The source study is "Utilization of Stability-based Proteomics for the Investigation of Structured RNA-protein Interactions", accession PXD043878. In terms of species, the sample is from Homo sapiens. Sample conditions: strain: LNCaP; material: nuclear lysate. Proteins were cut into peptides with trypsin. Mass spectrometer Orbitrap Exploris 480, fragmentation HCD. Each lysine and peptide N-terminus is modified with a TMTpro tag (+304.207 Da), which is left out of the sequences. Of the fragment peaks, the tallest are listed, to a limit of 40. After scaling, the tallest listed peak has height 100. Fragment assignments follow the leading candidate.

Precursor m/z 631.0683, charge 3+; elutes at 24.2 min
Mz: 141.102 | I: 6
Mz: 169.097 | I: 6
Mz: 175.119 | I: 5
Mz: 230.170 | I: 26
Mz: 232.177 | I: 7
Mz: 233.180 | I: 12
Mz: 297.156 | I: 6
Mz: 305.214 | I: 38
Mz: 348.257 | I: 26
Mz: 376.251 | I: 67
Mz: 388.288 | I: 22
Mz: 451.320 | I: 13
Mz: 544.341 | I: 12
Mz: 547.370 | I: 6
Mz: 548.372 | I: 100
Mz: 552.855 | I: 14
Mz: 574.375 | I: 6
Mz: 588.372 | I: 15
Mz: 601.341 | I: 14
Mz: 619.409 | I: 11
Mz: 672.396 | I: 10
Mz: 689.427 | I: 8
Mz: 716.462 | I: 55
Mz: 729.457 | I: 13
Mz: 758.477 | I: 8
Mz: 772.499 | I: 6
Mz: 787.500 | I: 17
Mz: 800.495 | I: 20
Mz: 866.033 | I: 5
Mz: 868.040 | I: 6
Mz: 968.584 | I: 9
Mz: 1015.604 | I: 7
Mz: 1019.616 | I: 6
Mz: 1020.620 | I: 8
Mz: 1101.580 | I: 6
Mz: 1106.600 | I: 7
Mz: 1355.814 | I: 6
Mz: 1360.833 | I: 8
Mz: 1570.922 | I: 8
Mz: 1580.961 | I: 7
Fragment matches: 141.102 internal PA-CO, 169.097 internal PA, 297.156 internal PAQ, 305.214 cleaved tag, 348.257 a1, 376.251 b1, 451.320 y1, 544.341 b3, 548.372 y2, 552.855 b5²⁺, 588.372 b6²⁺, 619.409 y3, 672.396 b4, 716.462 y4, 729.457 internal PAQK, 758.477 y9²⁺, 787.500 y5, 800.495 internal PAQKA
Call: APAQKAPAPK
Estimated probability: 0.99
Modified residues: only the fixed ones
Monoisotopic mass: 1890.1873 Da
Precursor mass error: -2.2 ppm
Protein's organism: Homo sapiens
Observed mass: 1890.183 Da
Residues the ladder does not order: P2-A3